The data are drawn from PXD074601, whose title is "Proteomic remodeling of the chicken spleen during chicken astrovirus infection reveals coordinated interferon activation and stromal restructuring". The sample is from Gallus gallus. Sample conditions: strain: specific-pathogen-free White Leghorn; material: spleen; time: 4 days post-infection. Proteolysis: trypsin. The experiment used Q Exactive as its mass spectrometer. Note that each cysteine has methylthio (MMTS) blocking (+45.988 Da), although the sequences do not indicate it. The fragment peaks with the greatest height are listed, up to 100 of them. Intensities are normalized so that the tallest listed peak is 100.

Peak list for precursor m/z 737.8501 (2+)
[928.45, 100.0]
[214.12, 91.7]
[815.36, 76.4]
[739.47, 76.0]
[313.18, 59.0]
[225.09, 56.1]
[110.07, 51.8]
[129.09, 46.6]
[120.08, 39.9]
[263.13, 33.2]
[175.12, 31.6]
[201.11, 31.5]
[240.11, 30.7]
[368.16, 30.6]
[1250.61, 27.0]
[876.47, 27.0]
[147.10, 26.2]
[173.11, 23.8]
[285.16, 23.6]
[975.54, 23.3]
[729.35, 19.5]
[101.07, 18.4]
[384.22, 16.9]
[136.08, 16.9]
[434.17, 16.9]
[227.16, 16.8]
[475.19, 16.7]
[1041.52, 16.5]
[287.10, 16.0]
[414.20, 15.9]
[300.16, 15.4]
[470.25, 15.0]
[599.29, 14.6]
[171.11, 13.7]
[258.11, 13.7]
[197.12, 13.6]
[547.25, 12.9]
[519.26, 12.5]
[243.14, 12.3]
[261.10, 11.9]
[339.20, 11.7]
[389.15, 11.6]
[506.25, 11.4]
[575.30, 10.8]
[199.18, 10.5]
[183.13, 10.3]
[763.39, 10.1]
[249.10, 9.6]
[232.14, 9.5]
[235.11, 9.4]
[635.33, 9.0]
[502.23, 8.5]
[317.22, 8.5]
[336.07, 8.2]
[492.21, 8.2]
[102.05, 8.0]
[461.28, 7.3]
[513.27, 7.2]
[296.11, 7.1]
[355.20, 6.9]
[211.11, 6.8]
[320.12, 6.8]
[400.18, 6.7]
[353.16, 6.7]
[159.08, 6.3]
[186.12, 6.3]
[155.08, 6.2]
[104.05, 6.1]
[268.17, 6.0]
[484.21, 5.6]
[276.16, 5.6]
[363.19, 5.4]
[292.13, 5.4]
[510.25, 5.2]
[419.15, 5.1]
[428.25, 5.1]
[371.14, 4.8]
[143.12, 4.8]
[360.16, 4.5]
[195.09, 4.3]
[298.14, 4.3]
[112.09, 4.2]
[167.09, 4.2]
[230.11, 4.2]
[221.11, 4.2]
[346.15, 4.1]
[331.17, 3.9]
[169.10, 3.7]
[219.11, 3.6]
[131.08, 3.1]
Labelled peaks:
110.07  imm. H
112.09  imm. R-NH3
120.08  imm. F
175.12  y(1)+
235.11  a(2)+
276.16  y(2)+
287.10  int DGN
292.13  a(3)+
320.12  b(3)+
400.18  int DGNI
428.25  int NILS
434.17  b(4)+
470.25  y(4)+
519.26  a(5)+
547.25  b(5)+
599.29  y(5)+
815.36  y(7)+
928.45  y(8)+
1041.52  y(9)+
Rank 1: FDGNILSEEGHTR (confident)
Chemical formula: C62H95N19O23
Bonds covered: 8 of 12
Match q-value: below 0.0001
Protein: Tubulin-specific chaperone D (TBCD, Q5ZI87)
Position in protein: 171-183
Organism: Gallus gallus